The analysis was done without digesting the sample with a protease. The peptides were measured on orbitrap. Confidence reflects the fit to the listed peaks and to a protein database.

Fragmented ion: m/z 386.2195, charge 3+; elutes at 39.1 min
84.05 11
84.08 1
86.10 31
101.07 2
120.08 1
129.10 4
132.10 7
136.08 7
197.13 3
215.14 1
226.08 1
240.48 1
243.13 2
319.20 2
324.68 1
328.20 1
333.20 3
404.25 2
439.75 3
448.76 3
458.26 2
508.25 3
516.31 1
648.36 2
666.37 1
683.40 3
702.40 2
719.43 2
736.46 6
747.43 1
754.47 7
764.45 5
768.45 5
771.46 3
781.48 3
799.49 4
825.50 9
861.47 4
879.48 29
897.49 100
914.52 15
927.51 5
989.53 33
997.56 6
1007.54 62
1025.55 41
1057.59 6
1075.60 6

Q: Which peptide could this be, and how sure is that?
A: ELRRQVDQL [almost certain, 99%]

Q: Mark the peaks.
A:
m/z 897.49: b7
m/z 1007.54: b8-H2O
m/z 1025.55: b8
m/z 86.10: immonium L/I
m/z 879.48: b7-H2O
m/z 914.52: y7
m/z 84.05: immonium E-H2O
m/z 132.10: y1
m/z 997.56: a8
m/z 764.45: b6-H2O
m/z 683.40: b5
m/z 333.20: b5-H2O++
m/z 448.76: y7-H2O++
m/z 243.13: b2
m/z 101.07: immonium Q
m/z 215.14: a2
m/z 666.37: b5-NH3

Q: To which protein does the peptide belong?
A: Vimentin (VIM, P08670), residues 156 to 164.

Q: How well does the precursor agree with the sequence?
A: Calculation gives m/z 386.2193, hence an error of +0.6 ppm.

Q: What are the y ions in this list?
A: y1 and y7.

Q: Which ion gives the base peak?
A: The ion b7 accounts for m/z 897.49: the first 7 residues (ELRRQVD), charge 1+.